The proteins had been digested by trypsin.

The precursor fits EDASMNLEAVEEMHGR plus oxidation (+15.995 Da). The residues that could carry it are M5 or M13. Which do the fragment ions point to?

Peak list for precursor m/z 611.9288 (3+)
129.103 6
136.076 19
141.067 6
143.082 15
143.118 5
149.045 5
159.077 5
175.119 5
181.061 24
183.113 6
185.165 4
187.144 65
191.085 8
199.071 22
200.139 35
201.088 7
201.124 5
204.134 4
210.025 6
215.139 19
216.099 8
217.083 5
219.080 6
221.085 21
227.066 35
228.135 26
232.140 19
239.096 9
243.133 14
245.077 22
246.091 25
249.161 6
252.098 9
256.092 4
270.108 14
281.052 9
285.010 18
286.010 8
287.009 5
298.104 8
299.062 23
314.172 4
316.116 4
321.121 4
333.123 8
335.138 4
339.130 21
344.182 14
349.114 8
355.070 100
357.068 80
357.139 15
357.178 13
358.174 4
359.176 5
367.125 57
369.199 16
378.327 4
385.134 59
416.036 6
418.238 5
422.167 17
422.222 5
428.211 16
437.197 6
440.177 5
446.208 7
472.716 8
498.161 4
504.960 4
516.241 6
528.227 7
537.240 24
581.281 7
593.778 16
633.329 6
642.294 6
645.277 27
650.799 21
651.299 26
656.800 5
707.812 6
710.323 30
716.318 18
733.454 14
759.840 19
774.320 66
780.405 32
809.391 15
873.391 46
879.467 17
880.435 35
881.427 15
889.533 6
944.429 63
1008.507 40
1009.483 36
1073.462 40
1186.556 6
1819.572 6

The observation of y6 at 774.320, y7 at 873.391 and y8 at 944.429 is consistent with M13 and inconsistent with M5. The residue carrying it is M13: EDASMNLEAVEEM[Oxidation]HGR.

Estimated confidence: 0.99
Peak annotations:
y1	175.12
a2	217.08
b2-H2O	227.07
y2	232.14
b2	245.08
b3-H2O	298.10
internal LEA	314.17
b3	316.12
internal SMN	333.12
internal NLE	357.18
internal MNL	359.18
y3	369.20
b4-H2O	385.13
internal NLEA	428.21
y7++	437.20
internal SMNL	446.21
y8++	472.72
y4	516.24
y9-H2O++	528.23
y9++	537.24
y5-CH4SO	581.28
y10++	593.78
y11-NH3++	642.29
y5	645.28
y11++	650.80
y11++ 13C	651.30
y12-NH3++	707.81
y6-CH4SO	710.32
y12++	716.32
y13++	759.84
y6	774.32
y7-CH4SO	809.39
y7	873.39
y8	944.43
y9	1073.46
y10	1186.56